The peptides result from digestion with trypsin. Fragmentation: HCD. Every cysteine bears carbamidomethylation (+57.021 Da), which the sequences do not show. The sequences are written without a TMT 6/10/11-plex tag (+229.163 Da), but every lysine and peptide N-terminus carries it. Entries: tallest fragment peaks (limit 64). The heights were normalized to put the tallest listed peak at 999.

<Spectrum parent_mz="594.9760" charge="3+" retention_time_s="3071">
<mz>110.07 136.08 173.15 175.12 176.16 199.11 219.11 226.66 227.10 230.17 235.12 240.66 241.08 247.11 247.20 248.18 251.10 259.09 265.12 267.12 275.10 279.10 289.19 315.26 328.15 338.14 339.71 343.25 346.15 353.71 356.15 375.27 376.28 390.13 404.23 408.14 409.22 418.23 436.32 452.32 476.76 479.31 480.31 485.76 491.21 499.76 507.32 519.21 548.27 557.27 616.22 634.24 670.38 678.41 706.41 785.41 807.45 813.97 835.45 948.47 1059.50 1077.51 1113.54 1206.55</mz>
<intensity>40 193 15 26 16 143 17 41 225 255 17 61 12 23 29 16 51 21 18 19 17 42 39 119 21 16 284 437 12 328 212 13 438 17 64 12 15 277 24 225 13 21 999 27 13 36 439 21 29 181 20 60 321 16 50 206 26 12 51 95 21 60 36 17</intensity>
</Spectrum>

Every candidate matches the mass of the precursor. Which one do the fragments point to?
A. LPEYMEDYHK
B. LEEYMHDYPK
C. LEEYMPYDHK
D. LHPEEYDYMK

D, that is, LHPEEYDYMK.

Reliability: 99%
Peak labels: [(376.28, "y1"), (507.32, "y2"), (670.38, "y3"), (785.41, "y4"), (948.47, "y5"), (1077.51, "y6"), (1206.55, "y7"), (343.25, "b1"), (480.31, "b2"), (240.66, "b2^2"), (289.19, "b3^2"), (706.41, "b4"), (353.71, "b4^2"), (835.45, "b5"), (418.23, "b5^2"), (499.76, "b6^2"), (1113.54, "b7"), (557.27, "b7^2"), (1059.50, "y6-H2O"), (409.22, "b5-H2O^2"), (548.27, "b7-H2O^2"), (315.26, "a1"), (452.32, "a2"), (678.41, "a4"), (807.45, "a5"), (199.11, "internal-PE-CO"), (227.10, "internal-PE"), (235.12, "internal-HP"), (241.08, "internal-EE-H2O"), (251.10, "internal-YD-CO"), (259.09, "internal-EE"), (279.10, "internal-YD"), (338.14, "internal-PEE-H2O"), (356.15, "internal-PEE"), (390.13, "internal-EYD-H2O"), (408.14, "internal-EYD"), (519.21, "internal-PEEY"), (634.24, "internal-PEEYD"), (110.07, "immonium H"), (136.08, "immonium Y"), (230.17, "tag ion")]